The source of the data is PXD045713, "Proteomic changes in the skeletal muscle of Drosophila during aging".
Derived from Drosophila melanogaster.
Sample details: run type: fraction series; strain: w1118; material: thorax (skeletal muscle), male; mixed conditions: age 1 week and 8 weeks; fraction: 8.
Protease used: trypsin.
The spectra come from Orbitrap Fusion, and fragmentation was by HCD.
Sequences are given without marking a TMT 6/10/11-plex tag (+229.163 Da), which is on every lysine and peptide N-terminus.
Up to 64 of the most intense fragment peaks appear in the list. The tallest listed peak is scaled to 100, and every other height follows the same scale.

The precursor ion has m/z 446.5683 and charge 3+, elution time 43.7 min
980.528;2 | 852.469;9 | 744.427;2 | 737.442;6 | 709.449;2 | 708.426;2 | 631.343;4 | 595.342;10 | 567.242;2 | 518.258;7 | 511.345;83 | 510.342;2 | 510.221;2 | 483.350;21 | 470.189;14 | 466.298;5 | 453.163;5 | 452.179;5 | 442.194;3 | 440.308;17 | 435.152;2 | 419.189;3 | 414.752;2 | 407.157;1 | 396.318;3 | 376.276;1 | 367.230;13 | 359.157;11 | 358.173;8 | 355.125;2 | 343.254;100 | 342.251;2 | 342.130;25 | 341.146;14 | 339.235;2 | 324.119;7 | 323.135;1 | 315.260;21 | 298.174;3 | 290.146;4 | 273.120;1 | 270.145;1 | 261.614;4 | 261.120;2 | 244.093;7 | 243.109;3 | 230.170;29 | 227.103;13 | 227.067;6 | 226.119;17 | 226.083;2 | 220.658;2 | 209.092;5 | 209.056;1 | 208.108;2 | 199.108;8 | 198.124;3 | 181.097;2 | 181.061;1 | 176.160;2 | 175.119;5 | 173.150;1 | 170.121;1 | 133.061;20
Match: LPAPEDQPQN (prob. 0.99)
Modified residues: only the fixed ones
Elemental formula: C55[13C]4H93N14[15N]O20
Theoretical neutral mass: 1336.6826 Da
Explained intensity: 78%
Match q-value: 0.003
Protein match: Glycogen phosphorylase (Glyp, Q9XTL9)
Measured neutral mass: 1336.683 Da
Order taken from the database: P4-E5
Explained peaks:
133.061,y1
198.124,int QP-28
199.108,int PE-28
209.092,int PE-18
226.119,int QP
227.103,int PE
230.170,whole tag
243.109,y2-18
244.093,y2-17
261.120,y2
315.260,a1
324.119,int PED-18
341.146,y3-17
342.130,int PED
343.254,b1
358.173,y3
440.308,b2
470.189,int PEDQ
483.350,a3
510.221,int PAPED
511.345,b3
567.242,int PEDQP
709.449,a5
737.442,b5
852.469,b6
980.528,b7
Looks chimeric with: HVELIVEDR (3+), giving y1 175.119, y2 290.146, y3 419.189, b2 466.298, y4 518.258, b3 595.342, y5 631.343, b4 708.426, y6 744.427